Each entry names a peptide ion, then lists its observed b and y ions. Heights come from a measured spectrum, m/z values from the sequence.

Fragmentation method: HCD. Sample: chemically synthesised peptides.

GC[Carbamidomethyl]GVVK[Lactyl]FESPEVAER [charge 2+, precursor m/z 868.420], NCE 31
(1063.505, 100)[y9]  (916.437, 71)[y8]  (1263.622, 68)[y10]  (787.394, 42)[y7]  (175.119, 39)[y1]  (1362.690, 36)[y11]
(700.362, 35)[y6]  (275.081, 34)[b3]  (375.199, 23)[y3]  (374.149, 15)[b4]  (304.162, 14)[y2]  (474.267, 5)[y4]
(1518.780, 4)[y13]  (1461.758, 4)[y12]  (473.218, 3)[b5]  (632.314, 3)[y10++]  (949.445, 1)[b8]  (1678.811, 1)[y14]
(1361.641, 1)[b12]  (716.842, 1)[b13++]  (681.849, 1)[y11++]  (532.256, 1)[y9++]

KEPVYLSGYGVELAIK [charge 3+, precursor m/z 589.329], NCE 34
(729.451, 100)[y7]  (617.329, 77)[b5]  (573.361, 54)[y5]  (147.113, 46)[y1]  (949.535, 40)[y9]  (454.266, 34)[b4]
(1036.567, 31)[y10]  (874.467, 29)[b8]  (260.197, 24)[y2]  (258.145, 23)[b2]  (444.318, 21)[y4]  (331.234, 17)[y3]
(892.514, 13)[y8]  (672.429, 13)[y6]  (1094.552, 10)[b10]

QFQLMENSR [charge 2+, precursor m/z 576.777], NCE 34
(175.119, 100)[y1]  (636.277, 33)[y5]  (749.361, 26)[y6]  (505.237, 19)[y4]  (376.194, 15)[y3]  (877.420, 15)[y7]
(276.134, 10)[b2]  (262.151, 10)[y2]  (404.193, 5)[b3]

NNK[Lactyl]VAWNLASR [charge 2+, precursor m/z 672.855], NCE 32
(817.432, 100)[y7]  (429.209, 78)[b3]  (916.500, 69)[y8]  (746.394, 33)[y6]  (175.119, 27)[y1]  (229.093, 26)[b2]
(560.315, 22)[y5]  (1116.616, 22)[y9]  (333.188, 17)[y3]  (446.272, 12)[y4]  (262.151, 12)[y2]  (528.278, 10)[b4]
(599.315, 5)[b5]  (542.283, 4)[b9++]  (1230.659, 2)[y10]  (785.394, 1)[b6]  (458.754, 1)[y8++]  (558.812, 1)[y9++]
(1083.558, 1)[b9]